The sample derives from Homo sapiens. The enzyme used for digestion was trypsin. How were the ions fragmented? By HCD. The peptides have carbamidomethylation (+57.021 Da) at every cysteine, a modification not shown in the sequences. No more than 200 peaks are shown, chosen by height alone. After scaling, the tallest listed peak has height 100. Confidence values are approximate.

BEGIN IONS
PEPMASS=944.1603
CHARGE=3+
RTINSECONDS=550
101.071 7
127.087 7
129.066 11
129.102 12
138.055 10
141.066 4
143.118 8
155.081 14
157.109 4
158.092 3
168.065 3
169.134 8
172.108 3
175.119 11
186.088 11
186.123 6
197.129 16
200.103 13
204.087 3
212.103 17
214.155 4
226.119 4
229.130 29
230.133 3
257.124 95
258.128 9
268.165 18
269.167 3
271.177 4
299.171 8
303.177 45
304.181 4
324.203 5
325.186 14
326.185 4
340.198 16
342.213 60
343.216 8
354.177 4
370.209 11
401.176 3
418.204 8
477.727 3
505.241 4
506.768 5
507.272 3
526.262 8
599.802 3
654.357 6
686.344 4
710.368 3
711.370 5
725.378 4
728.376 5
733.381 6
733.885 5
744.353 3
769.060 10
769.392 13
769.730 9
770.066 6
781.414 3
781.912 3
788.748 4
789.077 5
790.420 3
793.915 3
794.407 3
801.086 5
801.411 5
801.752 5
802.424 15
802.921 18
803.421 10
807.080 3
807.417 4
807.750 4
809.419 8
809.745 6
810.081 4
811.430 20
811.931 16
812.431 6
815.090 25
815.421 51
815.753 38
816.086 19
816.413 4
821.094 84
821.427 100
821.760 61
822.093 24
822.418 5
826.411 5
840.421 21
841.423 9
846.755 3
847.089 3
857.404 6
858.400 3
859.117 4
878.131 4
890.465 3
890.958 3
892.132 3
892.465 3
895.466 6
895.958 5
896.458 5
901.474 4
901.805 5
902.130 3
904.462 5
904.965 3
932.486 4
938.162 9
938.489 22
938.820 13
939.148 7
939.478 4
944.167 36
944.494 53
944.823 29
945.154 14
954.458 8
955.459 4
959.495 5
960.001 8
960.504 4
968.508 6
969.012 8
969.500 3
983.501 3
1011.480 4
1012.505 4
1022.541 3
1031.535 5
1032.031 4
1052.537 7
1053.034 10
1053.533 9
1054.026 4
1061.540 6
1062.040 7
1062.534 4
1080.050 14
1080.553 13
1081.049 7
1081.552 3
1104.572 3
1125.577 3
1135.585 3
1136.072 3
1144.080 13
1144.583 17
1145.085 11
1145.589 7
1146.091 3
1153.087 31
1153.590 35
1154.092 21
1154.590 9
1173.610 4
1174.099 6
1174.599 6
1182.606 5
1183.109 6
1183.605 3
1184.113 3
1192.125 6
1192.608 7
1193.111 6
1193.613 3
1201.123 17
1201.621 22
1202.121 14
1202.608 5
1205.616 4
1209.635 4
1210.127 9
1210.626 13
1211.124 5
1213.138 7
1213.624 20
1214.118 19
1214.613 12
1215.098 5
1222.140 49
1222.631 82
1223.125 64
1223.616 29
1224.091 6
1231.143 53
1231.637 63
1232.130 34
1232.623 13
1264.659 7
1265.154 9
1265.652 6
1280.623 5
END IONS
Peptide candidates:
1. GAAGIPGGKGEKGEPGLRGEIGNPGRDGAR (0.99)
Modified residues: none | Elemental formula: C117H196N42O40 | Calculated mass: 2829.4594 Da | Explained intensity: 51% | Source protein: Collagen alpha-2(I) chain (COL1A2, P08123) | Protein's organism: Homo sapiens | Residues whose order the peaks leave open: G1-A2, G7-K9, G10-E11, G13-E14, P15-R18, G19-E20, I21-N23, P24-R26, G28-A29
Labelled peaks: 101.071 a2; 127.087 internal PG-CO; 129.066 b2; 155.081 internal PG; 157.109 y1-H2O; 158.092 y1-NH3; 172.108 a3; 175.119 y1; 186.123 internal GK; 200.103 b3; 212.103 internal NP; 229.130 y2-NH3; 230.133 y2-NH3 M+1; 257.124 b4; 258.128 b4 M+1; 268.165 internal GIP; 269.167 internal GIP M+1; 303.177 y3; 304.181 y3 M+1; 325.186 internal GIPG; 340.198 internal PGGK; 342.213 a5; 343.216 a5 M+1; 370.209 b5; 401.176 y4-NH3; 418.204 y4; 506.768 y10^2+; 507.272 y10^2+ M+1; 526.262 internal PGGKGE; 599.802 y12^2+; 710.368 y7-H2O; 728.376 y7; 802.424 y16-H2O^2+; 802.921 y16-NH3^2+; 803.421 y16-NH3^2+ M+1; 811.430 y16^2+; 811.931 y16^2+ M+1; 812.431 y16^2+ M+2; 895.466 b11; 901.474 y28^3+; 901.805 y28^3+ M+1; 904.462 y18^2+; 904.965 y18^2+ M+1; 938.162 p-H2O^3+; 938.489 p-NH3^3+; 938.820 p-NH3^3+ M+1; 939.148 p-NH3^3+ M+2; 939.478 p-NH3^3+ M+3; 944.167 p^3+; 944.494 p^3+ M+1; 944.823 p^3+ M+2; 945.154 p^3+ M+3; 959.495 y19-H2O^2+; 960.001 y19-NH3^2+; 960.504 y19-NH3^2+ M+1; 968.508 y19^2+; 969.012 y19^2+ M+1; 1052.537 y21-H2O^2+; 1053.034 y21-NH3^2+; 1053.533 y21-NH3^2+ M+1; 1054.026 y21-NH3^2+ M+2; 1061.540 y21^2+; 1062.040 y21^2+ M+1; 1062.534 y21^2+ M+2; 1173.610 y24-H2O^2+; 1182.606 y24^2+; 1183.109 y24^2+ M+1; 1183.605 y24^2+ M+2; 1184.113 y24^2+ M+3; 1222.140 y25-H2O^2+; 1222.631 y25-NH3^2+; 1223.125 y25-NH3^2+ M+1; 1223.616 y25-NH3^2+ M+2; 1231.143 y25^2+; 1231.637 y25^2+ M+1; 1232.130 y25^2+ M+2; 1232.623 y25^2+ M+3; 1264.659 b27^2+; 1265.154 b27^2+ M+1; 1265.652 b27^2+ M+2